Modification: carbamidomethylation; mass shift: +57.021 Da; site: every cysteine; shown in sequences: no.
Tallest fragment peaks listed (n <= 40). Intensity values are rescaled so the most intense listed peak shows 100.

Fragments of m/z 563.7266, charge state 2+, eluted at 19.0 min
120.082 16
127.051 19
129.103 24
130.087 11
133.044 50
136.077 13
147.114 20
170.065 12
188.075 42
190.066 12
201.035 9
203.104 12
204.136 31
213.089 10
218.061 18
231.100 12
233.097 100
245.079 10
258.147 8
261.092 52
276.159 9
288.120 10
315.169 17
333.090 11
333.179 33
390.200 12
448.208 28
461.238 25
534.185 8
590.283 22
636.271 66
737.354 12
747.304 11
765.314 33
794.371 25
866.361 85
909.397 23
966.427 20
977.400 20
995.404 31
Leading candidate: CGDGFEANEK
Confidence in the match: 99%
Calculated mass: 1125.4397 Da; Precursor mass error: -0.9 ppm; Matched intensity: 33%; Backbone bonds with an ion: 9 of 9; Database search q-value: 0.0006; Protein: LIM domain-containing protein (LOC113496330, A0A7E5VSH9); Organism: Trichoplusia ni; Stretches of unproven order: none
Annotated peaks:
120.082 16 Imm-F
127.051 19 ?
129.103 24 y1-H2O
130.087 11 y1-NH3
133.044 50 a1
136.077 13 ?
147.114 20 y1
170.065 12 ?
188.075 42 ?
190.066 12 a2
201.035 9 ?
203.104 12 ?
204.136 31 ?
213.089 10 ?
218.061 18 b2
231.100 12 ?
233.097 100 ?
245.079 10 ?
258.147 8 y2-H2O
261.092 52 ?
276.159 9 y2
288.120 10 ?
315.169 17 ?
333.090 11 b3
333.179 33 ?
390.200 12 y3
448.208 28 ?
461.238 25 y4
534.185 8 ?
590.283 22 y5
636.271 66 ?
737.354 12 y6
747.304 11 ?
765.314 33 ?
794.371 25 y7
866.361 85 ?
909.397 23 y8
966.427 20 y9
977.400 20 ?
995.404 31 ?

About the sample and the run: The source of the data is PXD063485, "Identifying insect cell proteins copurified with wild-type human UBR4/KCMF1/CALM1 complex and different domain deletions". Organism: Trichoplusia ni. Proteins were proteolysed with trypsin. The spectra come from Orbitrap Exploris 480, and fragmentation was by HCD.